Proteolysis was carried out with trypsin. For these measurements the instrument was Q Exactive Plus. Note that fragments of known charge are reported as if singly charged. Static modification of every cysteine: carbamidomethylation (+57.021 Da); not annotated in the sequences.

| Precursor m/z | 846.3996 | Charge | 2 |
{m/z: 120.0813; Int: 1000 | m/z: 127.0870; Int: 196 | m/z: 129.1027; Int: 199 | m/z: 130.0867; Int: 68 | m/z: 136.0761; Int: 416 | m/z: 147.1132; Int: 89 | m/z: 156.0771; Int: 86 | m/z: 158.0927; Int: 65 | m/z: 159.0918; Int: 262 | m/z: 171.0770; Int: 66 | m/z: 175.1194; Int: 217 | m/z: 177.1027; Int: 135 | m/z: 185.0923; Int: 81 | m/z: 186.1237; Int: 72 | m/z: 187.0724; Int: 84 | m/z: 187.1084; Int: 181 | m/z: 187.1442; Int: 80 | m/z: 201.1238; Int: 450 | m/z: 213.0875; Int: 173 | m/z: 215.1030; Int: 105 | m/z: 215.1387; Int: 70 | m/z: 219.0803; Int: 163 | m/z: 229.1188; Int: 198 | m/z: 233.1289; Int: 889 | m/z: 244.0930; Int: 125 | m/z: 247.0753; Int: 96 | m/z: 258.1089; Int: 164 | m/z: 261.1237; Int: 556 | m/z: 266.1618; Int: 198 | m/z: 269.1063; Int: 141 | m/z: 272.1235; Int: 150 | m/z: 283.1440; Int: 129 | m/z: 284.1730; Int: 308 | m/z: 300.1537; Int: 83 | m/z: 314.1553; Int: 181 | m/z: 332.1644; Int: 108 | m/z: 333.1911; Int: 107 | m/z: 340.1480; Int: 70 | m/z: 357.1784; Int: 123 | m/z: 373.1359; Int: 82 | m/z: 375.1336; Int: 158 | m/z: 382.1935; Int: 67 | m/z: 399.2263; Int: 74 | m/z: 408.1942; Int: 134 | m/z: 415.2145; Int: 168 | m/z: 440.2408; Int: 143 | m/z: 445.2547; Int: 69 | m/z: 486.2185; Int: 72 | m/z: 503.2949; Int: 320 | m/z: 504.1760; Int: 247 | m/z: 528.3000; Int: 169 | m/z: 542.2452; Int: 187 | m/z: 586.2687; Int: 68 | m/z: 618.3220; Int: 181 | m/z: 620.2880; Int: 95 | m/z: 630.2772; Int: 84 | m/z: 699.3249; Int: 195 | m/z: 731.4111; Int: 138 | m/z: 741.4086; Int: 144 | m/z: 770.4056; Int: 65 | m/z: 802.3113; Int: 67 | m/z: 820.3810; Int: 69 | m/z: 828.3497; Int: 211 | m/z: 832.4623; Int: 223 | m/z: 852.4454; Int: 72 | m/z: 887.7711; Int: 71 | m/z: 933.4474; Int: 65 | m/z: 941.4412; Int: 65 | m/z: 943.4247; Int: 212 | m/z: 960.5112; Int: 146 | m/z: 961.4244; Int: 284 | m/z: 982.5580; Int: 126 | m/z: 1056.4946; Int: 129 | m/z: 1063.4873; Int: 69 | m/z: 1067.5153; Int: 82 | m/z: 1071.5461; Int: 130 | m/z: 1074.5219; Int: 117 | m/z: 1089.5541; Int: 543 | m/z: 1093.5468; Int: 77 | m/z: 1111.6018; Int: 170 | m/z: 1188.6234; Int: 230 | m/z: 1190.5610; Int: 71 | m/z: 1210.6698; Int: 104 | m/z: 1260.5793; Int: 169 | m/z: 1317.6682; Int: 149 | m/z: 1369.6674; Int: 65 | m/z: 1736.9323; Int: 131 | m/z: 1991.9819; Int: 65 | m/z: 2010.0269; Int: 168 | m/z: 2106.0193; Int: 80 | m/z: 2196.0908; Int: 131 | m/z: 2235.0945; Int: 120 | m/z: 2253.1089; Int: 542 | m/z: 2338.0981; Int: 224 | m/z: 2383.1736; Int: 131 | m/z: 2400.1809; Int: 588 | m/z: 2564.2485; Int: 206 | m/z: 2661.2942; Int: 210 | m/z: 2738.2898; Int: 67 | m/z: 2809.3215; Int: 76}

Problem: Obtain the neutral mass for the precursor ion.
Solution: 1690.785 Da, found by subtracting 1.00728 from the m/z and multiplying the difference by 2.

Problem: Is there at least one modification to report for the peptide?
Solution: No, none.

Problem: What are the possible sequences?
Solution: DMQEVEQTLDGLASR
P(correct): 0.99

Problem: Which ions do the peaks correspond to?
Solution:
y1-17: 158.0927
y1: 175.1194
a2: 219.0803
b2: 247.0753
y3: 333.1911
b3: 375.1336
y5: 503.2949
b4: 504.1760
y6: 618.3220
y7: 731.4111
y8: 832.4623
y9: 960.5112
y10-18: 1071.5461
y10: 1089.5541
y11: 1188.6234
y12: 1317.6682

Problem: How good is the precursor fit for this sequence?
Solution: Calc. m/z 846.3989, error +0.8 ppm.

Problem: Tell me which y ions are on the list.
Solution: y1, y3, y5, y6, y7, y8, y9, y10, y11 and y12.

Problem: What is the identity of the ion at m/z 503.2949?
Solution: Ion y5 is the peak at m/z 503.2949: the last 5 residues (GLASR), charge 1+.